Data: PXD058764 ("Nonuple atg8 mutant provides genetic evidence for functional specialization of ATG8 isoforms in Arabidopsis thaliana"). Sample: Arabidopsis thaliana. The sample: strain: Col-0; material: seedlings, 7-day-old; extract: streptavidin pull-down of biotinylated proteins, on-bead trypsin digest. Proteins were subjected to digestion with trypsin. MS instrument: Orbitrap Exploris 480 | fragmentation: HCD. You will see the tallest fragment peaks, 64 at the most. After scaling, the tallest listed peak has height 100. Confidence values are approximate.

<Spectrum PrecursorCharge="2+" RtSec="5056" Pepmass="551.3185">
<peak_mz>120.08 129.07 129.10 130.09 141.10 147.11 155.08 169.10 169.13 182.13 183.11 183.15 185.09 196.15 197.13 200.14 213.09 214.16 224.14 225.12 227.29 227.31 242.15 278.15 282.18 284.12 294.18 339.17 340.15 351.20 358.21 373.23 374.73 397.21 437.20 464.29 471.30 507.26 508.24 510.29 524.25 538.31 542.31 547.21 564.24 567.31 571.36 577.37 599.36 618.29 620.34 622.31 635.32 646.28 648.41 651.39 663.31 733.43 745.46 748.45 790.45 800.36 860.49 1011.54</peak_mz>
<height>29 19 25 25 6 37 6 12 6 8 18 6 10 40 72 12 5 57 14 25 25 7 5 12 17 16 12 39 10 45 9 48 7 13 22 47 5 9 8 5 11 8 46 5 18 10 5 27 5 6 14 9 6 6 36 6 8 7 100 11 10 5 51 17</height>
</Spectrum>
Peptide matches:
- QIDPALLGFK: 99%
Monoisotopic mass: 1100.6230 Da
Mass error: -0.5 ppm
Bonds covered: 8 of 9
Measured neutral mass: 1100.622 Da
Order not shown by the fragments: Q1-I2
Peak assignments: 120.08 (imm F) | 129.10 (y1-H2O) | 130.09 (y1-NH3) | 141.10 (int PA-CO) | 147.11 (y1) | 169.10 (int PA) | 185.09 (int DP-CO) | 213.09 (int DP) | 214.16 (a2) | 224.14 (b2-H2O) | 225.12 (b2-NH3) | 242.15 (b2) | 282.18 (int PAL) | 284.12 (int DPA) | 294.18 (y2) | 339.17 (b3-H2O) | 340.15 (b3-NH3) | 351.20 (y3) | 373.23 (y7++) | 397.21 (int IDPA) | 437.20 (b4-NH3) | 464.29 (y4) | 507.26 (b5-H2O) | 508.24 (b5-NH3) | 542.31 (prec-H2O++) | 577.37 (y5) | 620.34 (b6-H2O) | 648.41 (y6) | 733.43 (b7-H2O) | 745.46 (y7) | 790.45 (b8-H2O) | 860.49 (y8)